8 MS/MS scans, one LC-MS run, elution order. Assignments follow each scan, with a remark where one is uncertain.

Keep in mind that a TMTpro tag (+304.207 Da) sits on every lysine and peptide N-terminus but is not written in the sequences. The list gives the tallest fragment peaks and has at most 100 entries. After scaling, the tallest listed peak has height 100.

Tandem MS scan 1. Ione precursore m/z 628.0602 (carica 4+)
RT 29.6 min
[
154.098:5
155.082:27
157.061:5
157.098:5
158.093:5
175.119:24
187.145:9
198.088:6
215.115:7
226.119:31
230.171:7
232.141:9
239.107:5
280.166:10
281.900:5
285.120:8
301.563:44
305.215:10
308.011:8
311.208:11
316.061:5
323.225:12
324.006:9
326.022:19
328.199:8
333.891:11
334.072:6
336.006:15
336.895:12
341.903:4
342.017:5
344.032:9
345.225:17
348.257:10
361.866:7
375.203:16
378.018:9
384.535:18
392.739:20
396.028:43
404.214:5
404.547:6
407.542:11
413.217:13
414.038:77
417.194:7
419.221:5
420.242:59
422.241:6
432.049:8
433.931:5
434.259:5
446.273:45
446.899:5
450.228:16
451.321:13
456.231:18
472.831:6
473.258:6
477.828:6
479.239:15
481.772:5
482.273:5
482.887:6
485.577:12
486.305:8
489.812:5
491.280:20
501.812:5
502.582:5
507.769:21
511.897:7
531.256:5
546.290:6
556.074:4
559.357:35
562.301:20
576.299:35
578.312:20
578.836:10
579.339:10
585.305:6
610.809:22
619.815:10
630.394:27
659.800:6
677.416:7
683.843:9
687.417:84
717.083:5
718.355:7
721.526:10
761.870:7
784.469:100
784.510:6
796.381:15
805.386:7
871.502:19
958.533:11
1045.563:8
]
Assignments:
m/z 784.469: y8+
m/z 687.417: y7+
m/z 420.242: b1+
m/z 446.273: y4+
m/z 559.357: y5+
m/z 576.299: b9-H3PO4++
m/z 226.119: PGA internal
m/z 155.082: PG internal
m/z 630.394: y6+
m/z 175.119: y1+
m/z 507.769: b8-H3PO4++
m/z 392.739: y8++
m/z 578.312: b3+
m/z 491.280: b2+
m/z 871.502: y9+
m/z 345.225: y3+
m/z 958.533: y10+
m/z 619.815: b10-H3PO4++
m/z 305.215: tag ion
m/z 683.843: b11-H3PO4++
m/z 232.141: y2+
m/z 328.199: y3-NH3+
m/z 1045.563: y11+
m/z 417.194: b9+++
m/z 215.115: y2-NH3+
m/z 473.258: b7++
m/z 659.800: b10-H2O++
m/z 158.093: y1-NH3+
Hits: {"DASPGRGS[Phospho]HSQSSSPGALTLGR": "probable, 95%"}
Chemical formula: C93[13C]7H167N32[15N]2O39P; Precursor mass error: +2.9 ppm; Share of listed intensity explained: 47%; Measured neutral mass: 2508.212 Da

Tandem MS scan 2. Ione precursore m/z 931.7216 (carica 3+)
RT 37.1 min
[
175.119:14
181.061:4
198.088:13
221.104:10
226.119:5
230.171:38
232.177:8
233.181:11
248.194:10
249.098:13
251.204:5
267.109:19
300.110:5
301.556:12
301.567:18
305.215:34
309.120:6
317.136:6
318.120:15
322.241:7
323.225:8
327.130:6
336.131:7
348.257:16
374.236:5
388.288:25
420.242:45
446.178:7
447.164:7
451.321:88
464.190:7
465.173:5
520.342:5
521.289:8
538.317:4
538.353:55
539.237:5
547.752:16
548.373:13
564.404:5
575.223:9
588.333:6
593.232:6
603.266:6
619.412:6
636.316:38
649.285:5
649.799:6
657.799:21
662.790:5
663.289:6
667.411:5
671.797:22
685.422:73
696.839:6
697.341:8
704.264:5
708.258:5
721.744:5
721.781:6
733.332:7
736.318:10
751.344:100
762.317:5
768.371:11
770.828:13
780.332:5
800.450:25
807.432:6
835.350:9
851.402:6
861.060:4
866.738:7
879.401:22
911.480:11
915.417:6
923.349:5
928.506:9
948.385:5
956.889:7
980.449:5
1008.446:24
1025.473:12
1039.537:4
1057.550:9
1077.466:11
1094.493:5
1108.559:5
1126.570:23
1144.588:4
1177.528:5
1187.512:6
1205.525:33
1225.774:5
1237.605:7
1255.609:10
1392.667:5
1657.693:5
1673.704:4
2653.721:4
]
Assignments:
m/z 751.344: b4+
m/z 451.321: y1+
m/z 685.422: y3+
m/z 538.353: y2+
m/z 420.242: b1+
m/z 636.316: b3+
m/z 305.215: tag ion
m/z 1205.525: b8-H3PO4+
m/z 800.450: y4+
m/z 1008.446: b6+
m/z 1126.570: y7-H3PO4+
m/z 879.401: b5+
m/z 671.797: b9-H3PO4++
m/z 267.109: HE internal
m/z 249.098: HE-H2O internal
m/z 1077.466: b7-H3PO4+
m/z 911.480: y5-NH3+
m/z 736.318: b10-H3PO4++
m/z 1255.609: y8-H3PO4+
m/z 928.506: y5+
m/z 1057.550: y6+
m/z 521.289: b2+
m/z 697.341: y9-H3PO4++ isotope
m/z 733.332: b4-H2O+
m/z 851.402: a5+
m/z 696.839: y9-H3PO4++
m/z 1392.667: y9-H3PO4+
m/z 980.449: a6+
m/z 667.411: y3-H2O+
m/z 520.342: y2-H2O+
m/z 1039.537: y6-H2O+
Hits: {"DTDDQES[Phospho]QHES[Phospho]EQDFSK": "confident, 99%"}
Chemical formula: C96[13C]14H169N25[15N]4O51P2; Precursor mass error: +2.9 ppm; Share of listed intensity explained: 57%; Measured neutral mass: 2792.143 Da

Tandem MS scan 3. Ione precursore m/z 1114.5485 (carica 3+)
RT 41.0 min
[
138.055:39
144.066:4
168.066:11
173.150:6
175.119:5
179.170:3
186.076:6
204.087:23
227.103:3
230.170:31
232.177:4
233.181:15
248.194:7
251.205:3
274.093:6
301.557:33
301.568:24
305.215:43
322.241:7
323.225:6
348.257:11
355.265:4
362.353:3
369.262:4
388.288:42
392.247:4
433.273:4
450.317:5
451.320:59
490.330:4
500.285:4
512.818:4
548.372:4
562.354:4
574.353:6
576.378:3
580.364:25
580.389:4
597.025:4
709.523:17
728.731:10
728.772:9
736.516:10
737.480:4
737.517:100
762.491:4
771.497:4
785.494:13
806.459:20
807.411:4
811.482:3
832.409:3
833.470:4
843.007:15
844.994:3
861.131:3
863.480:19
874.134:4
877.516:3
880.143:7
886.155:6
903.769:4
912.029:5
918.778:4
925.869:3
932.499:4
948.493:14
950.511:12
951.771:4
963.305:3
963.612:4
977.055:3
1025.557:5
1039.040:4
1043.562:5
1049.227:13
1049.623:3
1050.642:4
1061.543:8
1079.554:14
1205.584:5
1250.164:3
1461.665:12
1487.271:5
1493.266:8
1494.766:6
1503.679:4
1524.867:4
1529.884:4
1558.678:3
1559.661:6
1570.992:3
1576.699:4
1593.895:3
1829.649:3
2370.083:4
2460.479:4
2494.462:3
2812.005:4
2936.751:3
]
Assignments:
m/z 737.517: b1+
m/z 451.320: y1+
m/z 305.215: tag ion
m/z 580.364: y2+
m/z 806.459: y4+
m/z 863.480: y5+
m/z 709.523: a1+
m/z 843.007: b7++
m/z 1079.554: y7+
m/z 948.493: PESSKD internal
m/z 785.494: b6++
m/z 950.511: y6+
m/z 1061.543: y7-H2O+
m/z 833.470: PESSK internal
m/z 963.612: b3+
m/z 562.354: y2-H2O+
m/z 369.262: b1++
m/z 1050.642: b4+
m/z 932.499: y6-H2O+
m/z 877.516: b8-H3PO4++
Hits: {"KPESSKDS[Phospho]S[Phospho]EDESGPEEK": "confident, 99%"}
Chemical formula: C110[13C]28H227N25[15N]8O56P2; Precursor mass error: +3.9 ppm; Share of listed intensity explained: 41%; Measured neutral mass: 3340.624 Da

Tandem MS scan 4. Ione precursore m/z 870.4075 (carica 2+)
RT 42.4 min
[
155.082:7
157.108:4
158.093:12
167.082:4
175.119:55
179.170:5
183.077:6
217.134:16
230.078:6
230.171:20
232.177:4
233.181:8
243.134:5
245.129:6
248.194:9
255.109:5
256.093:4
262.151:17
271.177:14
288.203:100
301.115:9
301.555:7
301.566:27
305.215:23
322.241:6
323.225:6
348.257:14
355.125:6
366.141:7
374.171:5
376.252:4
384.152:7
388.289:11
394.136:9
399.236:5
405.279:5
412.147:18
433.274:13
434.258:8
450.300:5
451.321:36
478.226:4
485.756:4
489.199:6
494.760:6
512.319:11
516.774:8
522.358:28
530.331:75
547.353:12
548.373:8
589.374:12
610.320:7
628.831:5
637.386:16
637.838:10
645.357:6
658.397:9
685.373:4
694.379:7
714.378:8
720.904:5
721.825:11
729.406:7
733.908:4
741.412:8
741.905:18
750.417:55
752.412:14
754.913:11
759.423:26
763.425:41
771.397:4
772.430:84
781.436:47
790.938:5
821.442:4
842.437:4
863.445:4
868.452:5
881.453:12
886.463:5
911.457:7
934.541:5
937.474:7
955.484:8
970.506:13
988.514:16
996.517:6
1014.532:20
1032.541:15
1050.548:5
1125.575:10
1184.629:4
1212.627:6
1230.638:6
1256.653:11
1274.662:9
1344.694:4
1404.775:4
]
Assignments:
m/z 288.203: y2+
m/z 530.331: y4+
m/z 175.119: y1+
m/z 305.215: tag ion
m/z 271.177: y2-NH3+
m/z 433.274: b1+
m/z 158.093: y1-NH3+
m/z 589.374: b2+
m/z 512.319: y4-H2O+
m/z 658.397: b3-H3PO4+
m/z 714.378: y6-H3PO4+
m/z 645.357: y5+
m/z 886.463: y8-H3PO4+
m/z 399.236: y3-H2O+
m/z 405.279: a1+
m/z 157.108: y1-H2O+
Hits: {"QRS[Phospho]ATS[Phospho]DLELR": "probable, 90%"}
Chemical formula: C59[13C]7H117N19[15N]2O29P2; Precursor mass error: +1.6 ppm; Share of listed intensity explained: 27%; Measured neutral mass: 1738.800 Da

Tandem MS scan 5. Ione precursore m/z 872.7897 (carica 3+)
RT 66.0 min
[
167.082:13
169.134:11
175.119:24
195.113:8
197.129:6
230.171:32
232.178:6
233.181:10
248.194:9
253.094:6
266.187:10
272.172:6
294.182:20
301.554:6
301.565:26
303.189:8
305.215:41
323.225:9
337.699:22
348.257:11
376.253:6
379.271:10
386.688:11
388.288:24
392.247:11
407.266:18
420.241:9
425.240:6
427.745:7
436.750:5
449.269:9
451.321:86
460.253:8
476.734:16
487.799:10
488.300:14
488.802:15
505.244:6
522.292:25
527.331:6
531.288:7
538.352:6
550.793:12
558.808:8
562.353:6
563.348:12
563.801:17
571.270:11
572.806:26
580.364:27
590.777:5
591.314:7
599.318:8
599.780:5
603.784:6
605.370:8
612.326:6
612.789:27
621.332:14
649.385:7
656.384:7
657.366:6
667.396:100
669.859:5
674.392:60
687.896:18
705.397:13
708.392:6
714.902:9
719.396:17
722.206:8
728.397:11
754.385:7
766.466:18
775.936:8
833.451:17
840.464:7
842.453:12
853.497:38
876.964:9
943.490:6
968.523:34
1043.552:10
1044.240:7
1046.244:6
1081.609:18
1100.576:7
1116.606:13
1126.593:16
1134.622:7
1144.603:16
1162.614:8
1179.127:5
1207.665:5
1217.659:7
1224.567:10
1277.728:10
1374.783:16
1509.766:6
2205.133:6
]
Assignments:
m/z 667.396: y3+
m/z 451.321: y1+
m/z 674.392: b4-H3PO4+
m/z 305.215: tag ion
m/z 853.497: y5+
m/z 968.523: y6+
m/z 612.789: b9-H2O++
m/z 580.364: y2+
m/z 572.806: b9-H3PO4++
m/z 522.292: PPVID internal
m/z 337.699: b4-H3PO4++
m/z 294.182: b3-H2O++
m/z 687.896: y10++
m/z 1081.609: y7+
m/z 407.266: PPVI internal
m/z 766.466: y4+
m/z 719.396: b12-H3PO4++
m/z 833.451: b14-H3PO4++
m/z 1374.783: y10+
m/z 1144.603: b9-H3PO4+
m/z 476.734: b6-H2O++
m/z 621.332: b10-H3PO4++
m/z 169.134: PV-CO internal
m/z 386.688: b4++
m/z 392.247: b1+
m/z 571.270: b8++
m/z 1043.552: b8-H3PO4+
m/z 1224.567: b9-H2O+
m/z 1277.728: y9+
m/z 449.269: b2+
m/z 876.964: b15-H3PO4++
m/z 775.936: b13-H3PO4++
m/z 195.113: PP internal
m/z 303.189: b3++
m/z 605.370: b3+
m/z 649.385: y3-H2O+
m/z 197.129: PV internal
m/z 425.240: PVID internal
m/z 562.353: y2-H2O+
m/z 505.244: b7-H2O++
m/z 436.750: b6-H3PO4++
m/z 669.859: b11-H3PO4++
Hits: {"SGRS[Phospho]PTGNTPPVIDSVSEK": "confident, 99%"}
Chemical formula: C96[13C]14H185N26[15N]4O40P; Precursor mass error: +0.8 ppm; Share of listed intensity explained: 60%; Measured neutral mass: 2615.347 Da

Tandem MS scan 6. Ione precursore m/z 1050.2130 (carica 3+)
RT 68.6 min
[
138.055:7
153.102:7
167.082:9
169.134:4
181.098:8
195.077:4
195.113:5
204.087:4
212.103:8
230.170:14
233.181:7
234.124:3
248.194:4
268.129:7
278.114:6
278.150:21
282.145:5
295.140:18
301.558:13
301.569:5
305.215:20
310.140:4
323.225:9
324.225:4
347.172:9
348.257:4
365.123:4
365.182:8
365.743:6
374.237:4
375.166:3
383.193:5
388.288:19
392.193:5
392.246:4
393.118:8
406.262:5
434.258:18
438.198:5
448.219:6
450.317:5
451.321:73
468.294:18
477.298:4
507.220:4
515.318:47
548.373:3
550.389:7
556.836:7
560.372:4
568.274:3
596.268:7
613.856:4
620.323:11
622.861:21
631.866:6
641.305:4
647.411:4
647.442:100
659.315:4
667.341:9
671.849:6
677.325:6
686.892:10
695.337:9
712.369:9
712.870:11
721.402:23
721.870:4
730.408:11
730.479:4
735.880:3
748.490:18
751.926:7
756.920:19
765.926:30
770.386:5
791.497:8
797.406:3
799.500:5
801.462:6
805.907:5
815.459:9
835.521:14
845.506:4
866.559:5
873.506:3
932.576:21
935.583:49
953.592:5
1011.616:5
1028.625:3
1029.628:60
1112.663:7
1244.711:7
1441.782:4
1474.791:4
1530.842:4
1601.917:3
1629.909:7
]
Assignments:
m/z 647.442: y3+
m/z 451.321: y1+
m/z 1029.628: y7+
m/z 935.583: b3-H3PO4+
m/z 515.318: y7++
m/z 765.926: b9-H3PO4++
m/z 932.576: y6+
m/z 622.861: b6-H3PO4++
m/z 305.215: tag ion
m/z 434.258: b1+
m/z 468.294: b3-H3PO4++
m/z 748.490: y4+
m/z 835.521: y5+
m/z 730.408: b8-H3PO4++
m/z 686.892: b7-H3PO4++
m/z 815.459: b10-H3PO4++
m/z 393.118: PNT[Phospho] internal
m/z 212.103: PN internal
m/z 550.389: y2+
m/z 556.836: y8-H3PO4++
m/z 1244.711: b6-H3PO4+
m/z 596.268: PPDQSA internal
m/z 1112.663: y8-H3PO4+
m/z 1629.909: b10-H3PO4+
m/z 365.743: y4-H2O++
m/z 671.849: b6++
m/z 438.198: PPDQ internal
m/z 1011.616: y7-H2O+
m/z 383.193: PPST internal
m/z 195.113: PP internal
m/z 282.145: PPS internal
m/z 406.262: a1+
m/z 866.559: b2+
m/z 770.386: b8-H2O++
m/z 805.907: b9-H2O++
m/z 1530.842: b9-H3PO4+
m/z 310.140: PPD internal
m/z 730.479: y4-H2O+
m/z 324.225: y3++
m/z 613.856: y9-H3PO4++
m/z 735.880: b7++
Hits: {"EKS[Phospho]PPDQSAVPNT[Phospho]PPSTPVK": "confident, 99%"}
Chemical formula: C114[13C]21H223N27[15N]6O47P2; Precursor mass error: +3.0 ppm; Share of listed intensity explained: 61%; Measured neutral mass: 3147.617 Da

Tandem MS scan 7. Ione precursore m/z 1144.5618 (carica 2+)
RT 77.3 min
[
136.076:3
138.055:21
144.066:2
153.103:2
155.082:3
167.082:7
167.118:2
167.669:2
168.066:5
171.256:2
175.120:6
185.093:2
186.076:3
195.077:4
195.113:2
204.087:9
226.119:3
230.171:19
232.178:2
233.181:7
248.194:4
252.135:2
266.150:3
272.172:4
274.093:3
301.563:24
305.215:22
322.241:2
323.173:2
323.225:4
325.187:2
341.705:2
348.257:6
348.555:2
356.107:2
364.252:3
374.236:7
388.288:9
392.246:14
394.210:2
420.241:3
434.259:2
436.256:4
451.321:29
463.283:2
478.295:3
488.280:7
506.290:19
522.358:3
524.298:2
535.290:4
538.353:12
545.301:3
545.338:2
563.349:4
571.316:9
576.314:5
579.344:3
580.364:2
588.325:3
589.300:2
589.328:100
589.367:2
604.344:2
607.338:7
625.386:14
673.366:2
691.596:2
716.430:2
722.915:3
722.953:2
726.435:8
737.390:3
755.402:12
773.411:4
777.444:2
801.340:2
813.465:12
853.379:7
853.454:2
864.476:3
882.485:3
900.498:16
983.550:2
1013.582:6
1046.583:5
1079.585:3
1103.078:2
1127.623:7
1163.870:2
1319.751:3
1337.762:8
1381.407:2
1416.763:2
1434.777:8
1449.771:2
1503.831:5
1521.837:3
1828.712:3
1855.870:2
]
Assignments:
m/z 589.328: b3-H3PO4+
m/z 451.321: y1+
m/z 305.215: tag ion
m/z 506.290: b2+
m/z 900.498: y6+
m/z 392.246: b1+
m/z 625.386: y3+
m/z 813.465: y5+
m/z 538.353: y2+
m/z 1337.762: y10+
m/z 726.435: y4+
m/z 853.379: b5-H3PO4+
m/z 488.280: b2-H2O+
m/z 1127.623: y8+
m/z 1013.582: y7+
m/z 1503.831: y12-H3PO4+
m/z 364.252: a1+
m/z 1319.751: y10-H2O+
m/z 478.295: a2+
m/z 882.485: y6-H2O+
m/z 325.187: PLN internal
Hits: {"SNT[Phospho]PS[Phospho]PLNLSSTSSK": "confident, 99%"}
Chemical formula: C78[13C]14H158N20[15N]4O38P2; Precursor mass error: +4.2 ppm; Share of listed intensity explained: 48%; Measured neutral mass: 2287.109 Da

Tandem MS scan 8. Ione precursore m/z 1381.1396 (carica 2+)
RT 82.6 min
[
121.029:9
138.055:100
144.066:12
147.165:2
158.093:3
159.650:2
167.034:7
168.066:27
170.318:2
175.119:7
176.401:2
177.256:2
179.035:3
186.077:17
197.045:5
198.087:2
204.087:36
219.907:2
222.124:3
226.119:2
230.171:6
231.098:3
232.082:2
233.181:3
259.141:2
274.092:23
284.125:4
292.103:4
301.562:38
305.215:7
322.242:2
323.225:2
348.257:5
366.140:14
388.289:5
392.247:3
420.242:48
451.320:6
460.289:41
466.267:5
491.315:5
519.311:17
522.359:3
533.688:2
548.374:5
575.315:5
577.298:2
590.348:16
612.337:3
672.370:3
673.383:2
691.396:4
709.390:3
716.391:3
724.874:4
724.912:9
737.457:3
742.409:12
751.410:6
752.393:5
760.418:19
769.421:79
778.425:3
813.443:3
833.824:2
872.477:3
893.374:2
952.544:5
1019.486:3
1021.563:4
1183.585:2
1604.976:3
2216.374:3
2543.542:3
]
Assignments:
m/z 769.421: y7+
m/z 420.242: b1+
m/z 460.289: y4+
m/z 760.418: b5-H2O+
m/z 519.311: b2+
m/z 590.348: b3+
m/z 305.215: tag ion
m/z 175.119: y1+
m/z 751.410: y7-H2O+
m/z 491.315: a2+
m/z 575.315: y5+
m/z 752.393: y7-NH3+
m/z 691.396: b4+
m/z 284.125: PDA internal
m/z 392.247: a1+
m/z 778.425: b5+
m/z 158.093: y1-NH3+
m/z 672.370: y6+
m/z 673.383: b4-H2O+
m/z 259.141: y2-NH3+
Hits: {"DVATSPIS[Phospho]PTENNTT[Phospho]PPDALTR": "possible, 50%", "DVATS[Phospho]PISPTENNTT[Phospho]PPDALTR": "unlikely, 10%", "DVATSPIS[Phospho]PTENNT[Phospho]TPPDALTR": "unlikely, 5%", "DVATS[Phospho]PIS[Phospho]PTENNTTPPDALTR": "unlikely, 5%"}
Localization is not certain.
Measured neutral mass: 2760.265 Da

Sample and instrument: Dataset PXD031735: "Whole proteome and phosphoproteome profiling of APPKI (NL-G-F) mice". Sample species: Mus musculus. Sample conditions: material: brain. Enzyme used for proteolysis: trypsin. Measured on Q Exactive HF (HCD).